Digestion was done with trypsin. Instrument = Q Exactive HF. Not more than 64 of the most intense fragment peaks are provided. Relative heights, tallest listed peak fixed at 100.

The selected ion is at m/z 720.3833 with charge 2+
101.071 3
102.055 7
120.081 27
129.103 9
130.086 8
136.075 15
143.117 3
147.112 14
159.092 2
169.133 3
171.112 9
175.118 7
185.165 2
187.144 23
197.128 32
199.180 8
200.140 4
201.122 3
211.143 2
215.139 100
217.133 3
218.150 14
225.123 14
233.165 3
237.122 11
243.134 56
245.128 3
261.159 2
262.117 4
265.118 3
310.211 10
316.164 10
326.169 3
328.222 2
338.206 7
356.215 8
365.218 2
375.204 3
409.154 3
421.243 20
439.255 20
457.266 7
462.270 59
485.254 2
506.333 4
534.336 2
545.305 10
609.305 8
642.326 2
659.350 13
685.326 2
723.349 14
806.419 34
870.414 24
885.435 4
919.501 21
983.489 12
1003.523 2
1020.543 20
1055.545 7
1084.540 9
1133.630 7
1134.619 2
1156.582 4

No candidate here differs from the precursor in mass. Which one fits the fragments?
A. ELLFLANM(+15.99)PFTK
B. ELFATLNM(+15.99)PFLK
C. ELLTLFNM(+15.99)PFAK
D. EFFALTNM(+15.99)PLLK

C; ELLTLFNM(+15.99)PFAK.

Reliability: near certain
Assignments: 102.055 is a1, 120.081 is imm F, 129.103 is y1-H2O, 130.086 is y1-NH3, 147.112 is y1, 200.140 is y2-H2O, 201.122 is y2-NH3, 215.139 is a2, 217.133 is internal-PF-CO, 218.150 is y2, 225.123 is b2-H2O, 233.165 is internal-LF-CO, 243.134 is b2, 245.128 is internal-PF, 261.159 is internal-LF, 262.117 is internal-FN, 316.164 is internal-PFA, 328.222 is a3, 338.206 is b3-H2O, 356.215 is b3, 365.218 is y3, 375.204 is internal-LFN, 409.154 is internal-FNM(+15.99), 439.255 is b4-H2O, 457.266 is b4, 462.270 is y4, 545.305 is y5-CH4SO, 609.305 is y5, 659.350 is y6-CH4SO, 723.349 is y6, 806.419 is y7-CH4SO, 870.414 is y7, 919.501 is y8-CH4SO, 983.489 is y8, 1020.543 is y9-CH4SO, 1084.540 is y9, 1133.630 is y10-CH4SO, 1134.619 is y10-CH4SO isotope
Likely co-fragmented peptide: VALTGLTVAEYFR, 2+, precursor 720.40. Ions: 171.112 is b2, 175.118 is y1, 485.254 is y3, 685.326 is y5, 885.435 is y7, 1055.545 is y9, 1156.582 is y10